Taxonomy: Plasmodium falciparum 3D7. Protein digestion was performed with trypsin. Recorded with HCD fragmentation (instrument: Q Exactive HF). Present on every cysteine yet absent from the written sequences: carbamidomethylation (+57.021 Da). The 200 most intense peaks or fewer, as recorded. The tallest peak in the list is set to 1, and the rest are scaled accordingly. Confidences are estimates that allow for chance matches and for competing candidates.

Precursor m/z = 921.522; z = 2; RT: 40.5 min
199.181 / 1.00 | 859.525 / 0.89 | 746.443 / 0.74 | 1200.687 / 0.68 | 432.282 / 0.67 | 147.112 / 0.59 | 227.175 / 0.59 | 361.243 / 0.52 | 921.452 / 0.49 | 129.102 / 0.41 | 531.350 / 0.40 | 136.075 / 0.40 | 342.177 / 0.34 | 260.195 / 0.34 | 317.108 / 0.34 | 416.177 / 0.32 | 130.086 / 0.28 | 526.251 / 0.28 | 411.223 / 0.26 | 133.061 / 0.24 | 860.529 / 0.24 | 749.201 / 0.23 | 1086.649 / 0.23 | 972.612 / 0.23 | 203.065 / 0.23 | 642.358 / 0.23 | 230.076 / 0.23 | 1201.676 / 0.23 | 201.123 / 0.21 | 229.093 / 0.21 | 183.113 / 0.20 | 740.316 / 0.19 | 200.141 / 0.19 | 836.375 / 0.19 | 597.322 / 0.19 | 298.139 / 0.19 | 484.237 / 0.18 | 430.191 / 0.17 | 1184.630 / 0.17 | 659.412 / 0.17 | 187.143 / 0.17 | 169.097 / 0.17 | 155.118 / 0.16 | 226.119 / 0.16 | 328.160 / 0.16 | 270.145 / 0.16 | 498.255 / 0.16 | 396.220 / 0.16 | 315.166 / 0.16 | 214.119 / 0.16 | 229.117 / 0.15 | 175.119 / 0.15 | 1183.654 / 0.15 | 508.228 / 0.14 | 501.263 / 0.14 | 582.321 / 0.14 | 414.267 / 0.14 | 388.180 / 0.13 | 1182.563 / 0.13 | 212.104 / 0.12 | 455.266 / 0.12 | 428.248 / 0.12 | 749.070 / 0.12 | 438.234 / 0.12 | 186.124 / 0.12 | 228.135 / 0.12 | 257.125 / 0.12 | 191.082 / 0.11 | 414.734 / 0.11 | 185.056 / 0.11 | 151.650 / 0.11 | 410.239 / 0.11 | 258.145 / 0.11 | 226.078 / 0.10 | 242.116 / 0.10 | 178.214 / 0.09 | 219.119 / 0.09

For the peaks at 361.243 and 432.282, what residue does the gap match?
Subtraction gives 71.039, which matches the residue mass of alanine (A) (71.037).

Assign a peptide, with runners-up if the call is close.
LLSDNVNNILSQVATLK
Match confidence: confident, 99%

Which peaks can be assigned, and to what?
y1-H2O: 129.102
y1-NH3: 130.086
y1: 147.112
internal-LS-H2O: 183.113
internal-SD-H2O: 185.056
internal-NV-CO: 186.124
a2: 199.181
internal-NI-CO: 200.141
internal-LS: 201.123
internal-SD: 203.065
internal-NV: 214.119
b2: 227.175
internal-NI: 228.135
internal-NN: 229.093
internal-DN: 230.076
y2: 260.195
internal-SQV: 315.166
internal-SDN: 317.108
internal-NVN: 328.160
internal-NNI: 342.177
y3: 361.243
b4-H2O: 411.223
y4-H2O: 414.267
internal-SDNV: 416.177
internal-NILS: 428.248
internal-LSDN: 430.191
y4: 432.282
b5-NH3: 526.251
y5: 531.350
b6: 642.358
y6: 659.412
y7: 746.443
y8: 859.525
y8 isotope: 860.529
y9: 972.612
y10: 1086.649
b11: 1183.654
y11: 1200.687

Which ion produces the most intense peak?
m/z 199.181, ion a2, the first 2 residues (LL), charge 1+, minus CO.